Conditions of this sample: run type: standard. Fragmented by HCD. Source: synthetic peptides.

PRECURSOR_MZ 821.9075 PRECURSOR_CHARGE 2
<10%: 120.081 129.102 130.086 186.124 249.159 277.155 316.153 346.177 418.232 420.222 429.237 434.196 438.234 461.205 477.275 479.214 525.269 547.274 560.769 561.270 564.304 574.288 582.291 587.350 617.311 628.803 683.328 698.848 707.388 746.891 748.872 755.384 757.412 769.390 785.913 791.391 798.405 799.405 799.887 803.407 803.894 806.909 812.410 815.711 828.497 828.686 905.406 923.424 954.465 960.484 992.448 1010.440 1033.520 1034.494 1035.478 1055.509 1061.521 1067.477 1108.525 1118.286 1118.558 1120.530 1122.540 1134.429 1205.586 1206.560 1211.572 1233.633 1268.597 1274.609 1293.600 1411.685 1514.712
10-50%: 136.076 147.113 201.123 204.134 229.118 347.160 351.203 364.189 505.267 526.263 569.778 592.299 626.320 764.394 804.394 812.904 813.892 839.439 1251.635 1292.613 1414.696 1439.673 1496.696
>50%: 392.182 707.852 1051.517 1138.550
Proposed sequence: DIYLSPDRTGSSFGK [almost certain, 99%]
Elemental formula: C72H111N19O25; Theoretical neutral mass: 1641.7999 Da; Share of listed intensity explained: 85%; Cleavages seen: 14 of 14; Residues the ladder does not order: none
Fragment assignments:
m/z 707.852: y13++
m/z 1051.517: y10
m/z 392.182: b3
m/z 1138.550: y11
m/z 812.904: parent-H2O++
m/z 764.394: y14++
m/z 626.320: y12++
m/z 229.118: b2
m/z 569.778: y11++
m/z 201.123: a2
m/z 1251.635: y12
m/z 136.076: imm Y
m/z 505.267: b4
m/z 204.134: y2
m/z 592.299: b5
m/z 839.439: y8
m/z 1439.673: b13
m/z 351.203: y3
m/z 1414.696: y13
m/z 1496.696: b14
m/z 526.263: y10++
m/z 147.113: y1
m/z 1292.613: b12
m/z 364.189: a3
m/z 129.102: y1-H2O
m/z 1034.494: y10-NH3
m/z 277.155: internal IY
m/z 438.234: y4
m/z 1120.530: y11-H2O
m/z 1205.586: b11
m/z 582.291: y6
m/z 249.159: internal IY-CO
m/z 574.288: b5-H2O
m/z 564.304: a5
m/z 186.124: y2-H2O
m/z 960.484: b8
m/z 1411.685: a13
m/z 1061.521: b9
m/z 698.848: y13-H2O++
m/z 130.086: y1-NH3
m/z 1233.633: y12-H2O
m/z 120.081: imm F
m/z 755.384: y14-H2O++
m/z 525.269: y5
m/z 954.465: y9
m/z 1118.558: b10
m/z 561.270: y11-NH3++
m/z 1274.609: b12-H2O
m/z 617.311: y12-H2O++
m/z 420.222: y8++
m/z 560.769: y11-H2O++